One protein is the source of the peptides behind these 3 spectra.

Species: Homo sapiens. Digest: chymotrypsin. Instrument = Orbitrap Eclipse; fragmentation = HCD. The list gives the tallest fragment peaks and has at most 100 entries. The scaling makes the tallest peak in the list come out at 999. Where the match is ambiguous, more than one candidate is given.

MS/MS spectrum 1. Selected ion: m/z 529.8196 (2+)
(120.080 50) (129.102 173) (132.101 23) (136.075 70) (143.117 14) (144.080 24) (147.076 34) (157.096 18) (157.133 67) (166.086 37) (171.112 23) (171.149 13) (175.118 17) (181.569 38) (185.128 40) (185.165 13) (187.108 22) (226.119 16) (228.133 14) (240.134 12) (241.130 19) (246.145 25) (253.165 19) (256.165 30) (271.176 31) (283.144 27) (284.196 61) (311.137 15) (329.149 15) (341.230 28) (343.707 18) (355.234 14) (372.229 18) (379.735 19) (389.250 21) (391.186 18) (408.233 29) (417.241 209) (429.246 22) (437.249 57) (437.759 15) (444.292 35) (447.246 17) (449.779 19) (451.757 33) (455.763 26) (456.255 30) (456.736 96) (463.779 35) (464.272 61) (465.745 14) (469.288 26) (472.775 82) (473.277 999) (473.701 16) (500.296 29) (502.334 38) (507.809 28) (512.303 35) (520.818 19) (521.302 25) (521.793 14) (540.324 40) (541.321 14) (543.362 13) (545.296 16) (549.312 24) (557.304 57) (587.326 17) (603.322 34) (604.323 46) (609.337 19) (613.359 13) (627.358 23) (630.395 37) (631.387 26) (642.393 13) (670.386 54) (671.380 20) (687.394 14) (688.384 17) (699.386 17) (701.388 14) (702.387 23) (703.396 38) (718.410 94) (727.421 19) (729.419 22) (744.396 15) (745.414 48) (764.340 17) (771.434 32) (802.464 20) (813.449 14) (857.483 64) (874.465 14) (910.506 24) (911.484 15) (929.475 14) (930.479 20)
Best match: ALRSEITRL (confident, 99%)
Matched peaks:
718.410  y6
157.133  a2
857.483  y7-NH3
464.272  b8++
557.304  b5
670.386  b6
185.128  b2
502.334  y4
771.434  b7
271.176  y2-NH3
341.230  b3
455.763  b8-NH3++
521.302  parent-NH3++
910.506  b8-NH3
132.101  y1
429.246  y7-NH3++
389.250  y3
520.818  parent-H2O++
372.229  y3-NH3
437.759  y7++
701.388  y6-NH3
613.359  y5-H2O
642.393  a6

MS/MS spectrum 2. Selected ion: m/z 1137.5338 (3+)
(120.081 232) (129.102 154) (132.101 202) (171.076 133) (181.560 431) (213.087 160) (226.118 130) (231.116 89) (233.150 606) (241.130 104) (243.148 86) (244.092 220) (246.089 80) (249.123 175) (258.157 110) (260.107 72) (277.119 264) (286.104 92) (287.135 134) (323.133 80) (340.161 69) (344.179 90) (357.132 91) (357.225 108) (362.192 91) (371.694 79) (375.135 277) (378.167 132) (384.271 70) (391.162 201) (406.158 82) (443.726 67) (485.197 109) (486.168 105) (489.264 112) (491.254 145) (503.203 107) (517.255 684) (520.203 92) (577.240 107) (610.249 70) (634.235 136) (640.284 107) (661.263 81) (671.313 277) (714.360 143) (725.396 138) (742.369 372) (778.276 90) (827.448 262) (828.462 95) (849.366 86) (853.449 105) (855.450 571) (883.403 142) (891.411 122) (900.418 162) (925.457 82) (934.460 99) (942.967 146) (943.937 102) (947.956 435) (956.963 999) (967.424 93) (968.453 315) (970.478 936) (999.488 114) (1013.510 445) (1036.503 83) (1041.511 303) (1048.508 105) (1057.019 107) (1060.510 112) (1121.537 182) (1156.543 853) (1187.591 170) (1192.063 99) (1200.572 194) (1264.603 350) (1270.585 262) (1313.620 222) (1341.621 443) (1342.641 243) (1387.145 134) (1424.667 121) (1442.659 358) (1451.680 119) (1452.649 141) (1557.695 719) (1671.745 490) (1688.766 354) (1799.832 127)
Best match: TRVC[+57.0215]PQIDADNATDNKIISESAQMNEFETL (confident, 99%)
Matched peaks:
956.963  b17++
970.478  b8
1156.543  b10
1557.695  b14
517.255  b4
233.150  y2
855.450  b7
1671.745  b15
1013.510  b18++
1341.621  b12
947.956  b17-H2O++
742.369  b6
1442.659  b13
1264.603  b23++
1041.511  b9
671.313  b12++
375.135  internal MNE
277.119  internal EF
1270.585  b11
120.081  immonium F
1313.620  a12
244.092  internal NE
132.101  y1
391.162  internal NEF
1200.572  b22++
1121.537  b20++
249.123  internal EF-CO
900.418  b16++
491.254  y4-H2O
287.135  internal NAT
1387.145  b25++
378.167  internal FET
226.118  internal PQ
1799.832  b16
891.411  b16-H2O++
1424.667  b13-H2O
1451.680  b26++
489.264  a4
258.157  b2
357.225  b3
1057.019  b19++
1048.508  b19-NH3++
241.130  b2-NH3
1192.063  b22-NH3++
520.203  internal NEFE
362.192  y3
344.179  y3-H2O
406.158  internal EFE
246.089  internal MN
260.107  internal VC[+57.0215]

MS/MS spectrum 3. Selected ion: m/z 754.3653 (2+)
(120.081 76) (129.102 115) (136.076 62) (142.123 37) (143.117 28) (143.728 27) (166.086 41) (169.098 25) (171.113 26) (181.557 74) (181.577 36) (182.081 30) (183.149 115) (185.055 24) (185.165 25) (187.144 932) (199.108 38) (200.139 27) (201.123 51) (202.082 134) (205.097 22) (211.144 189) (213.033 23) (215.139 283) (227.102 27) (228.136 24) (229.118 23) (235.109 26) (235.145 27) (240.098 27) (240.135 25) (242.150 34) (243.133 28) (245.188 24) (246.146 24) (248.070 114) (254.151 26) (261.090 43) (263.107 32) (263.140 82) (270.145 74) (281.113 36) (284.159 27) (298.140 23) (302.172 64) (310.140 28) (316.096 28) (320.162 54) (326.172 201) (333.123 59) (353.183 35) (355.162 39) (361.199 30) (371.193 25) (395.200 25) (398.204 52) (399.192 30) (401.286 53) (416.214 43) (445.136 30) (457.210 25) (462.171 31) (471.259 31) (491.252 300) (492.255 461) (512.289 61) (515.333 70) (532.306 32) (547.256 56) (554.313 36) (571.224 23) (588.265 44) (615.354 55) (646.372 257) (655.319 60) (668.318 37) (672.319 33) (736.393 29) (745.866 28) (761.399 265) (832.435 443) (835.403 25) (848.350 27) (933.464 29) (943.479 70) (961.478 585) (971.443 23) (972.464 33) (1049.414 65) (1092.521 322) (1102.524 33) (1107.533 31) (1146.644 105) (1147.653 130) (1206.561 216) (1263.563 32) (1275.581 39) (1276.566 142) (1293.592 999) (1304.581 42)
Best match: TISNMEADMNRLL (confident, 99%)
Matched peaks:
1293.592  y11
187.144  a2
961.478  y8
832.435  y7
1092.521  y9
215.139  b2
761.399  y6
646.372  y5
1206.561  y10
1276.566  y11-NH3
202.082  internal SN
515.333  y4
302.172  b3
333.123  internal SNM
547.256  b5
401.286  y3
398.204  b4-H2O
201.123  internal IS
261.090  internal ME
416.214  b4
1275.581  y11-H2O
399.192  b4-NH3
284.159  b3-H2O
245.188  y2

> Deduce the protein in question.
Kinesin-like protein KIF21A (KIF21A, Q7Z4S6).